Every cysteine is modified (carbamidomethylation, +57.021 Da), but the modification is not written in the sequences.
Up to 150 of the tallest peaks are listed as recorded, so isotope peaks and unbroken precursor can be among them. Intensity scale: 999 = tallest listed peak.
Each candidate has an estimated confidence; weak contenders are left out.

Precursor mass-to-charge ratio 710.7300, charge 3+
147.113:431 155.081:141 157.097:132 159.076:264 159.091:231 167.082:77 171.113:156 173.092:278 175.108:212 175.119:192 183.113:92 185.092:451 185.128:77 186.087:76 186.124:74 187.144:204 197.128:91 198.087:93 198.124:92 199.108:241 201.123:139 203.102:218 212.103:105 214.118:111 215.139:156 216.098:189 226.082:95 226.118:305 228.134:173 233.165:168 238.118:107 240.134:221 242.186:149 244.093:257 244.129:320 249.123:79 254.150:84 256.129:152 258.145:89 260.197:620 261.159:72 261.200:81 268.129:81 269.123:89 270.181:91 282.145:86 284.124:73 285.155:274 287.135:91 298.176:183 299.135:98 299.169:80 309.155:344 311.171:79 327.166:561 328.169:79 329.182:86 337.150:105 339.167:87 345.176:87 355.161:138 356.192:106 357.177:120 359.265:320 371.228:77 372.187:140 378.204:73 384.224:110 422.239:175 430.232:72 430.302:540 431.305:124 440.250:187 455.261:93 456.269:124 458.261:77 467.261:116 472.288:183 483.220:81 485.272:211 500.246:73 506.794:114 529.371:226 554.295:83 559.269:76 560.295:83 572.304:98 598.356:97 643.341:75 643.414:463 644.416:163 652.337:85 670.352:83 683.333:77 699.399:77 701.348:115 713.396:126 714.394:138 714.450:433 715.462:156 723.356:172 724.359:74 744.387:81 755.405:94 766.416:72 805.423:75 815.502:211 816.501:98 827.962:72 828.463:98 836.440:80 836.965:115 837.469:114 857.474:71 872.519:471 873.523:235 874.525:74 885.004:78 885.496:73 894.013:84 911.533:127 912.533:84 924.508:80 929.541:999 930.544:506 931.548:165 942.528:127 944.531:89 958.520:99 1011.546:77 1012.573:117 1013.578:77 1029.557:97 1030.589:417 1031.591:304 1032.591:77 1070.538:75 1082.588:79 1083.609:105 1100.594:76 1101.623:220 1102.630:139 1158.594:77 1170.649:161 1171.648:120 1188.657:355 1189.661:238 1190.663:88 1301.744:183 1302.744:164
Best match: AATTLNEKLSATGGTANVAVLK - very high
Chemical formula: C91H160N26O32
Calculated mass: 2129.1692 Da
Share of listed intensity explained: 75%
Backbone bonds with an ion: 19 of 21
From protein: Enoyl-[acyl-carrier-protein] reductase [NADH] (fabV, B6EHQ2)
Location: 250-271
Species: Aliivibrio salmonicida
Residues the ladder does not order: A1-T3
Ion assignments: [(147.11, "y(1)"), (155.08, "internal-AT-H2O"), (159.08, "internal-SA"), (171.11, "internal-VA"), (173.09, "internal-AT"), (175.11, "internal-TT-CO"), (183.11, "internal-LS-H2O"), (185.09, "internal-TT-H2O"), (186.09, "internal-AN"), (186.12, "internal-NV-CO"), (187.14, "internal-TL-CO"), (197.13, "internal-TL-H2O"), (198.09, "internal-TGG-H2O"), (201.12, "internal-LS"), (203.10, "internal-TT"), (214.12, "internal-NV"), (215.14, "internal-TL"), (216.10, "internal-TGG"), (226.08, "internal-NE-H2O"), (226.12, "b(3)-H2O"), (228.13, "internal-LN"), (240.13, "internal-EK-H2O"), (242.19, "y(2)-H2O"), (244.09, "internal-NE"), (244.13, "b(3)"), (258.15, "internal-EK"), (260.20, "y(2)"), (261.20, "y(2) 13C"), (269.12, "internal-TAN-H2O"), (270.18, "internal-VAV"), (285.16, "internal-ANV"), (287.14, "internal-TAN"), (311.17, "internal-TLN-H2O"), (327.17, "b(4)-H2O"), (328.17, "b(4)-H2O 13C"), (329.18, "internal-TLN"), (339.17, "internal-LNE-H2O"), (345.18, "b(4)"), (356.19, "internal-ANVA"), (357.18, "internal-LNE"), (359.27, "y(3)"), (371.23, "internal-EKL"), (372.19, "internal-NEK"), (384.22, "internal-NVAV"), (430.23, "internal-TTLN"), (430.30, "y(4)"), (431.31, "y(4) 13C"), (440.25, "b(5)-H2O"), (456.27, "y(10)-H2O++"), (458.26, "b(5)"), (485.27, "internal-LNEK"), (506.79, "y(11)-H2O++"), (529.37, "y(5)"), (554.30, "b(6)-H2O"), (572.30, "b(6)"), (643.41, "y(6)"), (644.42, "y(6) 13C"), (683.33, "b(7)-H2O"), (701.35, "b(7)"), (714.45, "y(7)"), (744.39, "b(16)++"), (815.50, "y(8)"), (816.50, "y(8) 13C"), (827.96, "y(17)-H2O++"), (828.46, "y(17)-H2O++ 13C"), (836.97, "y(17)++"), (837.47, "y(17)++ 13C"), (872.52, "y(9)"), (873.52, "y(9) 13C"), (874.53, "y(9) 13C2"), (911.53, "y(10)-H2O"), (912.53, "y(10)-H2O 13C"), (924.51, "b(9)-H2O"), (929.54, "y(10)"), (930.54, "y(10) 13C"), (931.55, "y(10) 13C2"), (942.53, "b(9)"), (1011.55, "b(10)-H2O"), (1012.57, "y(11)-H2O"), (1013.58, "y(11)-H2O 13C"), (1029.56, "b(10)"), (1030.59, "y(11)"), (1031.59, "y(11) 13C"), (1032.59, "y(11) 13C2"), (1082.59, "b(11)-H2O"), (1083.61, "y(12)-H2O"), (1100.59, "b(11)"), (1101.62, "y(12)"), (1102.63, "y(12) 13C"), (1170.65, "y(13)-H2O"), (1171.65, "y(13)-H2O 13C"), (1188.66, "y(13)"), (1189.66, "y(13) 13C"), (1190.66, "y(13) 13C2"), (1301.74, "y(14)"), (1302.74, "y(14) 13C")]

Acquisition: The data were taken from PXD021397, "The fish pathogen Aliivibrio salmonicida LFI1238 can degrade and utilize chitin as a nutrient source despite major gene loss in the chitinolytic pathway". Sample source (organism): Aliivibrio salmonicida LFI1238. Conditions of this sample: strain: LFI1238; medium: minimal medium with 1% beta-chitin as sole carbon source; time: mid-exponential phase. Cleavage enzyme: trypsin. Spectra were recorded on Q Exactive using HCD fragmentation.